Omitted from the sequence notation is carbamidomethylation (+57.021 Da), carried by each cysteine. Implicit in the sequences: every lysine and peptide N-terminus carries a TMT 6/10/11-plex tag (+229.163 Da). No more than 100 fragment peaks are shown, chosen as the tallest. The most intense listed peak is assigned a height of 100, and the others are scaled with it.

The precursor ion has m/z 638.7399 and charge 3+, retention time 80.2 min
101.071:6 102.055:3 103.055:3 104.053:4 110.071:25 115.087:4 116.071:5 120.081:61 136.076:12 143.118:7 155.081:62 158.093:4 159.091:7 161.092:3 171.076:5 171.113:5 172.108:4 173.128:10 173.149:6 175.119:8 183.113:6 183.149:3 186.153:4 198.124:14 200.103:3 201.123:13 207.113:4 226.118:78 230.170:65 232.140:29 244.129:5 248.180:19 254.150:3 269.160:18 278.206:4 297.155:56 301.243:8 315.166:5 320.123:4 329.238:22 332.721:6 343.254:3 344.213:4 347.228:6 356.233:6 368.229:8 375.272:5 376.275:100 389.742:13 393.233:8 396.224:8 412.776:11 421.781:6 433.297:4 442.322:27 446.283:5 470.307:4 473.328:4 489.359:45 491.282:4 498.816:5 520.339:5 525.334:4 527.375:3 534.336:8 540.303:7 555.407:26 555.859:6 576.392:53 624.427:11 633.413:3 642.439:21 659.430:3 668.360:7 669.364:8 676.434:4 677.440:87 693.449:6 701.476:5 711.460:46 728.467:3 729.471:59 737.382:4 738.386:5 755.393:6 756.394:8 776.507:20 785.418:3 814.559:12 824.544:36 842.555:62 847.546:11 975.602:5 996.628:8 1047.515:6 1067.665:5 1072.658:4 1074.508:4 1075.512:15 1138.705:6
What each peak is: 143.12 (internal AV-CO) | 155.08 (internal PG) | 171.11 (internal AV) | 173.13 (internal LS-CO) | 183.11 (internal LS-H2O) | 200.10 (internal GAA) | 201.12 (internal LS) | 226.12 (internal PGA) | 230.17 (cleaved tag) | 297.16 (internal PGAA) | 301.24 (a1) | 329.24 (b1) | 376.28 (y1) | 396.22 (internal PGAAV) | 442.32 (b2) | 489.36 (y2) | 555.41 (b3) | 576.39 (y3) | 624.43 (b4-H2O) | 642.44 (b4) | 659.43 (y4-H2O) | 677.44 (y4) | 701.48 (a5) | 711.46 (b5-H2O) | 729.47 (b5) | 776.51 (y5) | 814.56 (a6) | 824.54 (b6-H2O) | 842.56 (b6) | 847.55 (y6) | 975.60 (y8) | 996.63 (b8) | 1067.67 (b9) | 1072.66 (y9) | 1138.71 (b10)
Likeliest peptide: VLLSSLPGAAVTSIK (confidence 99%)
Modified residues: only the fixed ones
Calculated monoisotopic mass: 1913.1967 Da
Error: +0.6 ppm
Bonds covered: 14 of 14
Order not shown by the fragments: none

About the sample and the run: Proteins were digested with trypsin. Instrument used: Q Exactive. Fragmentation used: HCD.